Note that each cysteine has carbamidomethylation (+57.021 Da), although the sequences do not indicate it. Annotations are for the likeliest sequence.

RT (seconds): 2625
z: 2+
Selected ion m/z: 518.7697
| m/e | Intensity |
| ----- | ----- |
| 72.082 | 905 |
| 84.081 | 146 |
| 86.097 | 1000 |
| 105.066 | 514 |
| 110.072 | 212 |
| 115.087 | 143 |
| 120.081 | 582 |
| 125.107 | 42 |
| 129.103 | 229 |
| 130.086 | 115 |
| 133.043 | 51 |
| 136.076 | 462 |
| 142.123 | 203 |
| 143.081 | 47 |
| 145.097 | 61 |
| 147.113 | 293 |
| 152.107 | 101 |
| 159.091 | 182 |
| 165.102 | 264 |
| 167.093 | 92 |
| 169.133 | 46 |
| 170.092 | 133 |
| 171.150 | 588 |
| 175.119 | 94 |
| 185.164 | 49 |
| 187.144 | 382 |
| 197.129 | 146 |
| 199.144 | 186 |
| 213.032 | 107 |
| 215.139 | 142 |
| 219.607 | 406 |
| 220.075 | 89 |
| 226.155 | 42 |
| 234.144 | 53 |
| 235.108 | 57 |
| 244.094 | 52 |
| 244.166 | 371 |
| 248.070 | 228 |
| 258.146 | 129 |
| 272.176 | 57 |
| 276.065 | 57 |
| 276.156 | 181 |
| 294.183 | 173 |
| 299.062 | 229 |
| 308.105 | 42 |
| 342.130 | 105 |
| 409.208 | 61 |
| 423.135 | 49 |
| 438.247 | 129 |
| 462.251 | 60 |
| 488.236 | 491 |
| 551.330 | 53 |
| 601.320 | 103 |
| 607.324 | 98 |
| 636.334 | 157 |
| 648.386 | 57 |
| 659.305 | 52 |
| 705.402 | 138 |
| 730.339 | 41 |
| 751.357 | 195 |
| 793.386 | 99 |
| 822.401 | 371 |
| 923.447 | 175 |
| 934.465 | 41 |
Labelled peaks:
- y1 +K, 147.113
- y2 +F, 294.183
- y3 +D, 409.208
- y5 +VQ, 636.334
- y6 +D, 751.357
- y7 +A, 822.401
- y8 +T, 923.447
- b2 +LT, 215.139
- y1-18, 129.103
- y1-17, 130.086
- b2-18, 197.129
- a2, 187.144
- imm V, 72.082
- imm K-17, 84.081
- imm L/I, 86.097
- imm F, 120.081
First choice: LTADVQDFK
Probability correct: 99%
Mods: none | Elemental formula: C46H73N11O16 | Precursor error: +1.1 ppm | Explained intensity: 42% | Backbone bonds with an ion: 7 of 8 | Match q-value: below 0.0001 | Order not fixed by the main ion series: V5-Q6
Likely also present: VVFCDGGDGPLGHPK [z=3] - b2 199.144, y2 244.166, y4 438.247, y5 551.330, y6 648.386, y7 705.402

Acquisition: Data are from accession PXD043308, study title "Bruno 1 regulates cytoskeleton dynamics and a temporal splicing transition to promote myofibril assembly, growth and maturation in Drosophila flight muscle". The specimen is from Drosophila melanogaster. Recorded for this sample: material: flight muscle. Proteolysis: trypsin. The measurements used Q Exactive HF as the mass spectrometer and HCD for fragmentation.